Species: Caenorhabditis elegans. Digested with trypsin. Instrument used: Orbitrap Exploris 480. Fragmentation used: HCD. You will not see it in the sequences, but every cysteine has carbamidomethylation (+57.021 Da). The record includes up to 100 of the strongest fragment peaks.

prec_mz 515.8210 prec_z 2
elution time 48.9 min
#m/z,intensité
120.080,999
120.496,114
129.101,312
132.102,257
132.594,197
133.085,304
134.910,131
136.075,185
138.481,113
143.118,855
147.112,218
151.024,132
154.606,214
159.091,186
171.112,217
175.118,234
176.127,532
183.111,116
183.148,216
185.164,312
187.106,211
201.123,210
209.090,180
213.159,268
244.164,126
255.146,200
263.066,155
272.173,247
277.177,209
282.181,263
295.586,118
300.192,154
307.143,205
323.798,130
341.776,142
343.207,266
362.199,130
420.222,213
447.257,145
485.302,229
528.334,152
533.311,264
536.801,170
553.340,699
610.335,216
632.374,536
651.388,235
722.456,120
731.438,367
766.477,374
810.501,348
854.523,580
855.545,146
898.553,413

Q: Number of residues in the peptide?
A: A total of 9 residues.

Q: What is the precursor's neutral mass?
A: Take the m/z, subtract 1.00728, multiply what remains by 2, and you get 1029.627 Da.

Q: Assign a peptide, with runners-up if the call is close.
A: VSLVVILCK [very strong]

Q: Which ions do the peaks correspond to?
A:
* 129.10 = y(1)-H2O
* 147.11 = y(1)
* 187.11 = b(2)
* 282.18 = b(3)-H2O
* 300.19 = b(3)
* 307.14 = y(2)
* 420.22 = y(3)
* 533.31 = y(4)
* 632.37 = y(5)
* 731.44 = y(6)

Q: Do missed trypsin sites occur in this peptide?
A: Missed cleavages: none.

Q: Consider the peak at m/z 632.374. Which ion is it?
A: The annotation at m/z 632.374 is y(5), which stands for the last 5 residues (VILCK), charge 1+.

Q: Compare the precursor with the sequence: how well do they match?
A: The theoretical m/z is 515.8201, which gives an error of +1.8 ppm.

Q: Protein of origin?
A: Protein-tyrosine-phosphatase (ptpn-22, Q95Y26), residues 193 to 201.